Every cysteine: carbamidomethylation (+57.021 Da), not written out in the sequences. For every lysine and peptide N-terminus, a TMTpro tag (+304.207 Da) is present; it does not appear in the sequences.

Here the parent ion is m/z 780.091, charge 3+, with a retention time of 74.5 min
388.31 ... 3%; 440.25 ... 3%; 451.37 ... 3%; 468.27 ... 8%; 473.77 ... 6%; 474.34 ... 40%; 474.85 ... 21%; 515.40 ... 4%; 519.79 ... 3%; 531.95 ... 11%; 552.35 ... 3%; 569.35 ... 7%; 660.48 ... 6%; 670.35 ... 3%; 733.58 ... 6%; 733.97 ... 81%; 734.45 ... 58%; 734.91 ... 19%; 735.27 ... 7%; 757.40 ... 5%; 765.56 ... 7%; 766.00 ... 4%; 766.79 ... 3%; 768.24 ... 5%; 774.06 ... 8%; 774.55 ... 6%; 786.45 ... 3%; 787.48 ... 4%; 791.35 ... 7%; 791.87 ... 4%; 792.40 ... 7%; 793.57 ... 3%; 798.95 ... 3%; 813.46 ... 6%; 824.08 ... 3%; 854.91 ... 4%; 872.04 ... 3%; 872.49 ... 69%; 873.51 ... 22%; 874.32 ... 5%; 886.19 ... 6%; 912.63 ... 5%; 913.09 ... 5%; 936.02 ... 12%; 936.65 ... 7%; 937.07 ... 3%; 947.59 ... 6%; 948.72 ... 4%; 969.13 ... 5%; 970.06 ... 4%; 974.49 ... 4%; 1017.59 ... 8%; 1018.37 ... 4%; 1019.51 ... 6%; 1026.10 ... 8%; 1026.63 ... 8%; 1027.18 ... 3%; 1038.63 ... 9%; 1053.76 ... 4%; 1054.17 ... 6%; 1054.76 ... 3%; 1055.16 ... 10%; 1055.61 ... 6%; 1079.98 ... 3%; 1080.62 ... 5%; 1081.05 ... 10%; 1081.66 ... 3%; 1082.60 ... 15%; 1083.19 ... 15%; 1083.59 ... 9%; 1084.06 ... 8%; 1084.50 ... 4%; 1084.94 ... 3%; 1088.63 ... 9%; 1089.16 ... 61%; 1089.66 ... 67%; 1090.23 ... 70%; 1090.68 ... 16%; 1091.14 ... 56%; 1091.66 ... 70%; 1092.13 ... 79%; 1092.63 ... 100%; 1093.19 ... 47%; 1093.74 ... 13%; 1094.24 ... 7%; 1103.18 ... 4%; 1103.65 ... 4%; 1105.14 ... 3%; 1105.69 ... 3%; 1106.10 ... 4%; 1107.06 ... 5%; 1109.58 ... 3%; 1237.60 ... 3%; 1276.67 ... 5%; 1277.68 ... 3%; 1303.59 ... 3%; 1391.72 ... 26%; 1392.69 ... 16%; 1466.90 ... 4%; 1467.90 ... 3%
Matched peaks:
515.40,y4
947.59,y5
474.34,y5++
531.95,y6++
660.48,y8++
1466.90,y9
733.97,y9++
936.02,y13++
468.27,b1
569.35,b2
670.35,b3
757.40,b4
872.49,b5
1019.51,b6
1276.67,b8
1391.72,b9
912.63,b10++
969.13,b11++
1026.10,b12++
1082.60,b13++
440.25,a1
873.51,b5 isotope
948.72,y5 isotope
1277.68,b8 isotope
1392.69,b9 isotope
1467.90,y9 isotope
Best candidate: YTTSDFQEDKLNIR (confidence 99%)
Modifications: only the fixed ones; Chemical formula: C91[13C]14H166N22[15N]4O33; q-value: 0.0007; Source protein: VWFA domain-containing protein (LOC715292, F6Q2F7); Location: 582-595; Organism: Macaca mulatta; Measured neutral mass: 2337.251 Da; Order taken from the database: Q7-E8

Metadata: Source organism: Macaca mulatta. Sample conditions: run type: fraction series; material: seminal fluid; mixed conditions: pre-THC, moderate THC, heavy THC and post-discontinuation samples plus pooled reference. Digestion was done with trypsin. Acquisition was done on Orbitrap Fusion. Expect fragment mass errors of up to 0.5 m/z.